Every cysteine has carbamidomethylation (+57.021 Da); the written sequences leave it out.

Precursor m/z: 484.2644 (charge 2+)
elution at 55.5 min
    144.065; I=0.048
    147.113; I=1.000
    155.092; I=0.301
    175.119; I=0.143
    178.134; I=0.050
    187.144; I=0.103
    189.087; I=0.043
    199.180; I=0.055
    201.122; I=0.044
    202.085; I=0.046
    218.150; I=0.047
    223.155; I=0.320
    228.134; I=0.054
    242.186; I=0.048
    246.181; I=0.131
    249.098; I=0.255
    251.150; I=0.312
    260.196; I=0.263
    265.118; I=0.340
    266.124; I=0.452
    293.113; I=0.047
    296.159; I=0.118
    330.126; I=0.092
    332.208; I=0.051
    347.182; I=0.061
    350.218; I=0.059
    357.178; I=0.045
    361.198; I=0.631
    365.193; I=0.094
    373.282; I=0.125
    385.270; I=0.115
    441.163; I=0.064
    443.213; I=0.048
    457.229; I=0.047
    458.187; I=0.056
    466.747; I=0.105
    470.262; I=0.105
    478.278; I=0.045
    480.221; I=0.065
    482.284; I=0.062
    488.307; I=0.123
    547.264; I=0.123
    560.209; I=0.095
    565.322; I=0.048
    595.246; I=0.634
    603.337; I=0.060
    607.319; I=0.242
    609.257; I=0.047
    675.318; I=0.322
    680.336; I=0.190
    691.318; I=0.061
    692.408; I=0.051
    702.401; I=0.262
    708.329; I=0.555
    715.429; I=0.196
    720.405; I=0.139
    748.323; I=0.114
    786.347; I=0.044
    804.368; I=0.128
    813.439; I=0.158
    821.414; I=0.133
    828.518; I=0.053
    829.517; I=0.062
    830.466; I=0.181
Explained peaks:
  147.113 y1
  260.196 y2
  373.282 y3
  488.307 y4
  603.337 y5
  702.401 y6
  830.466 y7
  266.124 b2
  365.193 b3
  480.221 b4
  595.246 b5
  708.329 b6
  821.414 b7
  242.186 y2-H2O
  813.439 y7-NH3
  249.098 b2-NH3
  347.182 b3-H2O
  680.336 a6
  228.134 internal QV
  443.213 internal VDDL
  457.229 internal DDLL
  458.187 internal QVDD
First choice: HQVDDLLK, probability 0.99
Modifications: none
Formula: C42H70N12O14
Intensity explained: 48%
Bond coverage: 7 of 7
Organism: Bdellovibrio bacteriovorus
Probably co-isolated: HLVQELVK/2 at m/z 483.29, with y2 246.181, b2 251.150, b3 350.218, b4 478.278, b5 607.319, y6 715.429, b6 720.405, y7 828.518

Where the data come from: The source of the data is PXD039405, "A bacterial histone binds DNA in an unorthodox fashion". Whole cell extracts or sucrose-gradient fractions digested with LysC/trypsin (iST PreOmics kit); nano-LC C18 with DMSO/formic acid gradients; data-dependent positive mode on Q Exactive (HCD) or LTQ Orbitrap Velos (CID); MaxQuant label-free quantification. The sample: organism: Bdellovibrio bacteriovorus; material: cells; extract: whole cell extract; method: Q Exactive, HCD, 120 min gradient. Peptides were produced with trypsin as the protease. Fragmentation mode: HCD.